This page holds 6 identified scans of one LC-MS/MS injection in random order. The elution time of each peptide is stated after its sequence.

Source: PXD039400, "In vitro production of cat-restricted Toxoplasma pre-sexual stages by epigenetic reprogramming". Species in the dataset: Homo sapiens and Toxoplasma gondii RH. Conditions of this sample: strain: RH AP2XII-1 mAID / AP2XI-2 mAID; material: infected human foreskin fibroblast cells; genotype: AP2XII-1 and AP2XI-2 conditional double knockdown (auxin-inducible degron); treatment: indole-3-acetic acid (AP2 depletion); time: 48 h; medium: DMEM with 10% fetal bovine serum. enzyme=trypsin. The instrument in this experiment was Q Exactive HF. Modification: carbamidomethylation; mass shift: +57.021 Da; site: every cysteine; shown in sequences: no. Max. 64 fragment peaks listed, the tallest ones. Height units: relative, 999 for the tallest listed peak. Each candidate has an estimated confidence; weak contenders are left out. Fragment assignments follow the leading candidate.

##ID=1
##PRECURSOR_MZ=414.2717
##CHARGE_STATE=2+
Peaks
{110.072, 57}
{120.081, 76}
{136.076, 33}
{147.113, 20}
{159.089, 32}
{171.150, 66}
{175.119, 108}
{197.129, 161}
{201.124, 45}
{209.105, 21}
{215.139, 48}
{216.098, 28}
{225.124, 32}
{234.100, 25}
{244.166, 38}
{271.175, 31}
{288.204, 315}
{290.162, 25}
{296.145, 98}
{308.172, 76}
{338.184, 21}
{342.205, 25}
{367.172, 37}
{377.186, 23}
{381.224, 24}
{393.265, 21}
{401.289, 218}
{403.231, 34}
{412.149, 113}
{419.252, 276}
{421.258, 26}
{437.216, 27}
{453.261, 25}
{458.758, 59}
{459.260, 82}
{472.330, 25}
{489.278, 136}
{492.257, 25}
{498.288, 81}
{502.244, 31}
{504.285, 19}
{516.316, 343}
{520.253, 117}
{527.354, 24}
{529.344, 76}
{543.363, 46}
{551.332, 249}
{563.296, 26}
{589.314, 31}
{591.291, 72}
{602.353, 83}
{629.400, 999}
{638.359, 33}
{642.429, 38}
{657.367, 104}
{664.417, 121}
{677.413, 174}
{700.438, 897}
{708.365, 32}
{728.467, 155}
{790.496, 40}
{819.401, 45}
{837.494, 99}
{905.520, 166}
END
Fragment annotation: a2 171.150 | y1 175.119 | y2-NH3 271.175 | y2 288.204 | int(LLD) 342.205 | y3 403.231 | y4 516.316 | y5 629.400 | y6 728.467
Peptide: VVLLDLR (secure)
tR = 120.8 min

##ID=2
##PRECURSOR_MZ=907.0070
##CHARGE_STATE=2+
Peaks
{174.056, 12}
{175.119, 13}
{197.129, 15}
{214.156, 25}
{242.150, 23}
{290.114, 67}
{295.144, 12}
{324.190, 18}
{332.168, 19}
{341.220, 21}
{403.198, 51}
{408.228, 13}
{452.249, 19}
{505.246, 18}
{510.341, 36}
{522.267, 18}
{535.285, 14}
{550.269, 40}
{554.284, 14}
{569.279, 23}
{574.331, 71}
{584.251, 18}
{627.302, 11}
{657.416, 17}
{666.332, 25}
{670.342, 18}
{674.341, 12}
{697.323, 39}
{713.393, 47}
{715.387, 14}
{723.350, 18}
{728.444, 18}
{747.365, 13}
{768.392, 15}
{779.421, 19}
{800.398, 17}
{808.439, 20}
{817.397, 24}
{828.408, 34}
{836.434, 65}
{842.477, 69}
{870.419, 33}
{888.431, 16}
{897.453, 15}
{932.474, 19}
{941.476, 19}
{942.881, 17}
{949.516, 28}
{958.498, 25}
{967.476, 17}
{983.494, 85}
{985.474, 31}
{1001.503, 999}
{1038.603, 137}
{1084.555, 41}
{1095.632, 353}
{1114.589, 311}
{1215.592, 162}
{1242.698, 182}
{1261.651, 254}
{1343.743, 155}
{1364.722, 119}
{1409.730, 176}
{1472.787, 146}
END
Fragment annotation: a2 214.156 | b2 242.150 | b3-NH3 324.190 | b3 341.220 | int(TFGP) 403.198 | b4-H2O 452.249 | y4 510.341 | b5-NH3 554.284 | y5 657.416 | int(PVNAFH) 666.332 | y6 728.444 | b14-H2O++ 768.392 | y7 842.477 | y9 1038.603 | y10 1095.632 | y11 1242.698 | y12 1343.743 | y13 1472.787
Peptide: QLVETFGPVNAFHLLK (secure)
tR = 236.3 min

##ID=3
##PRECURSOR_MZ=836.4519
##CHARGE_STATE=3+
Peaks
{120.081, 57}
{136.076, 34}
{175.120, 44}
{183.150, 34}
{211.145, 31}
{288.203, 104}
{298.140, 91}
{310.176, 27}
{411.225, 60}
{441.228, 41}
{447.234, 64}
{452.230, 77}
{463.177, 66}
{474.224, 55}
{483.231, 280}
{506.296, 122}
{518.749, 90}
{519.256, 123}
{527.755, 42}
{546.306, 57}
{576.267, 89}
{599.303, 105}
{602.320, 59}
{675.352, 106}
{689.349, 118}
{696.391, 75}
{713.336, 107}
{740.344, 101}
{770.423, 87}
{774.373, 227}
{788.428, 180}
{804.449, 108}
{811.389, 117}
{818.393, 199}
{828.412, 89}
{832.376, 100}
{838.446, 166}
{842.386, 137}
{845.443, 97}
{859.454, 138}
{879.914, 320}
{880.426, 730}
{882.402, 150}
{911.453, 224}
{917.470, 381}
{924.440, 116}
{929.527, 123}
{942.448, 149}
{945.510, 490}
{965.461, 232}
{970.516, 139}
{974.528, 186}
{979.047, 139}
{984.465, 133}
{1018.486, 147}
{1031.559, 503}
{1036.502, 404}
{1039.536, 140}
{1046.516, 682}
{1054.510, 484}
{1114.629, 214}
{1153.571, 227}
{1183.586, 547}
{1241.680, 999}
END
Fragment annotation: y4 447.234 | b9-H2O++ 483.231 | b10-H2O++ 518.749 | b10++ 527.755 | y5 546.306 | y6 675.352 | b6 740.344 | y7-H2O 770.423 | y7 788.428 | y16-H2O++ 804.449 | b7 811.389 | b8 882.402 | b9-H2O 965.461 | y9 974.528 | y10 1031.559 | b10-H2O 1036.502 | b10 1054.510 | b11 1153.571 | y12 1241.680
Peptide: ELHM[+15.9949]VNAATAVLPLGSVLEVWGGK (secure)
Further peaks fit a co-eluting peptide: LEGFELPASLPEALLPSYDLHEAATSSPDLR, charge 4, m/z 835.43; its peaks: y1 175.120 | y2 288.203 | b5 576.267 | b6 689.349 | y9 917.470 | y10 1046.516
tR = 318.0 min

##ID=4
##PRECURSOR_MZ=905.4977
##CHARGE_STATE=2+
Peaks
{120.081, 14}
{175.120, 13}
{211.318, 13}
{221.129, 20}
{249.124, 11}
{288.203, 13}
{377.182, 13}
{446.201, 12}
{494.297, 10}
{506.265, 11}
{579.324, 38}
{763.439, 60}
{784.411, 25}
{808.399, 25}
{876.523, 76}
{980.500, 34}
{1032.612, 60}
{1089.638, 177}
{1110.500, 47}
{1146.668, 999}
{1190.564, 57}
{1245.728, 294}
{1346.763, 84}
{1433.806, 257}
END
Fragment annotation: F immonium 120.081 | y1 175.120 | a2 221.129 | b2 249.124 | b3 377.182 | b4-H2O 446.201 | y5 579.324 | y7 763.439 | y8 876.523 | y10 1032.612 | y11 1089.638 | y12 1146.668 | y13 1245.728 | y14 1346.763 | y15 1433.806
Peptide: TFQSTVGGGVLALGFLSR (secure)
tR = 270.4 min

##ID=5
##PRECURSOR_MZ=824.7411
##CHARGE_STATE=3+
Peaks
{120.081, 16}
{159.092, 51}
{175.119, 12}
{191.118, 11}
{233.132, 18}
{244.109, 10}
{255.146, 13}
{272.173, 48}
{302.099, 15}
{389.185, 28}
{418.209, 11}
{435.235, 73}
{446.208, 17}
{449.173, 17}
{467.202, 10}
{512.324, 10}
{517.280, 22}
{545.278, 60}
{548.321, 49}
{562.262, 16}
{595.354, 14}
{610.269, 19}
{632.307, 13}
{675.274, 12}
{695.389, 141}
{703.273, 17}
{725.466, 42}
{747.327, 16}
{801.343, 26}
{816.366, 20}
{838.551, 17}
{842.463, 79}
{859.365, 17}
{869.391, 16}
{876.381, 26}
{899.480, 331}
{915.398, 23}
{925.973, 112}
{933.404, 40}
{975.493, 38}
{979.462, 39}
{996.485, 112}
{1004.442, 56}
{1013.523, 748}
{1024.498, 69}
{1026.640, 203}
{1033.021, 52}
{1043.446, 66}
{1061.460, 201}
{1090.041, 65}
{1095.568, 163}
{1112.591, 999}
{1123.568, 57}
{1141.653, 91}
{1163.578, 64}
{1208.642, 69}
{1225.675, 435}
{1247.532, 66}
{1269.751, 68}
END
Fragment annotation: F immonium 120.081 | W immonium 159.092 | y1 175.119 | a2 233.132 | int(GW) 244.109 | y2-NH3 255.146 | y2 272.173 | int(DEG) 302.099 | b3 389.185 | y3-NH3 418.209 | y3 435.235 | b4 446.208 | a5 517.280 | b5 545.278 | y4 548.321 | b6 632.307 | y5 695.389 | y6 842.463 | b8 876.381 | y7 899.480 | b9-H2O 915.398 | b9 933.404 | b10 1004.442 | y8 1013.523 | b11-H2O 1043.446 | b11 1061.460 | y9-NH3 1095.568 | y9 1112.591 | y10-NH3 1208.642 | y10 1225.675 | b12 1247.532
Peptide: M[+15.9949]IQGVSDEGAGWIVNGFFLYPR (secure)
tR = 312.4 min

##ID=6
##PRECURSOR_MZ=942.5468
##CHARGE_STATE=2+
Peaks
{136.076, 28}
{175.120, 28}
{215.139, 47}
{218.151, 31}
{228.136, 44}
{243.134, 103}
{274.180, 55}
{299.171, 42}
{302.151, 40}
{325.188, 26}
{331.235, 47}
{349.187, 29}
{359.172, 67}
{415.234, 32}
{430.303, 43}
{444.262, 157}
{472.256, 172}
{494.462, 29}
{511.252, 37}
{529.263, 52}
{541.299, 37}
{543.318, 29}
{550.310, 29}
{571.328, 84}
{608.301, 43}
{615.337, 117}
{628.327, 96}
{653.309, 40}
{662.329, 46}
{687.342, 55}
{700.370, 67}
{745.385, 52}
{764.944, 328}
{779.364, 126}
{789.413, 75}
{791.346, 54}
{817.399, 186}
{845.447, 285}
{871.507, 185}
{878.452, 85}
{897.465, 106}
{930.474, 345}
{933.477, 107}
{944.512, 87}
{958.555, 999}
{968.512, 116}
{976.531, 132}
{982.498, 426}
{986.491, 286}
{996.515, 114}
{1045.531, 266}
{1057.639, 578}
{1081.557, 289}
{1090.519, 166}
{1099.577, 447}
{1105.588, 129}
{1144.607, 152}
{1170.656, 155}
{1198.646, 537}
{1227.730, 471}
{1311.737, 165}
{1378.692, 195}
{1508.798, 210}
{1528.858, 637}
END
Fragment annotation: a2 215.139 | y2 218.151 | b2 243.134 | int(PGF) 302.151 | y3 331.235 | int(PGFG) 359.172 | int(IPGF) 415.234 | y4 430.303 | int(PGFGL) 472.256 | int(PGFGLV) 571.328 | y16++ 764.944 | y9 871.507 | y10 958.555 | y11 1057.639 | y13 1227.730 | y16 1528.858
Peptide: LEIPGFGLVSGGVDLVIAK (secure)
tR = 328.6 min